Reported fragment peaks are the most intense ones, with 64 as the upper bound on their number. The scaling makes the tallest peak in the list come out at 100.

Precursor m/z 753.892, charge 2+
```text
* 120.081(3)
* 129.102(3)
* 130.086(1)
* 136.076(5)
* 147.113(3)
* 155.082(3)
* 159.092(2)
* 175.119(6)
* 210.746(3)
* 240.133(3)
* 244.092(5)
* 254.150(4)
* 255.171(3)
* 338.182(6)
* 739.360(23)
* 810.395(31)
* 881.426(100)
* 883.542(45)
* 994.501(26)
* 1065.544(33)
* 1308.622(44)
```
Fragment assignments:
y1+ 175.119
y6+ 739.360
y7+ 810.395
y8+ 881.426
y9+ 994.501
y10+ 1065.544
y13+ 1308.622
int. DGA 244.092
Imm-F 120.081
Imm-W 159.092
Candidate: VVDGAALAAFSGSWR, high
Modifications: none
Elemental formula: C68H103N19O20
Monoisotopic mass: 1505.7627 Da
Explained intensity: 78%
Bond coverage: 7 of 14
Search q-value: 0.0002
Observed mass: 1505.769 Da

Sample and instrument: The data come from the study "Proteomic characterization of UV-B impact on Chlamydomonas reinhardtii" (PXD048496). Sample source (organism): Chlamydomonas reinhardtii. The sample: material: cells, membrane-enriched pellet; treatment: control (UV-B blocked); time: 16 h; medium: High Salt Medium. Digestion protease: trypsin. Instrument = Q Exactive HF.